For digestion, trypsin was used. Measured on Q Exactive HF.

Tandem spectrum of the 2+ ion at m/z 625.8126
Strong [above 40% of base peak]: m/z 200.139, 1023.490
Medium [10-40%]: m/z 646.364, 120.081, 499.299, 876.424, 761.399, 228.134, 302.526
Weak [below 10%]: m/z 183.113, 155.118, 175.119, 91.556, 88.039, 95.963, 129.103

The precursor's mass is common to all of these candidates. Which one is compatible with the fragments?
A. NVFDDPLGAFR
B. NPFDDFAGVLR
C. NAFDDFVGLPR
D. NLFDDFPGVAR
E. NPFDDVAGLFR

The answer is D.

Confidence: 0.99
Assignments: 200.139: a(2), 1023.490: y(9), 646.364: y(6), 120.081: immonium F, 499.299: y(5), 876.424: y(8), 761.399: y(7), 228.134: b(2), 175.119: y(1), 88.039: immonium D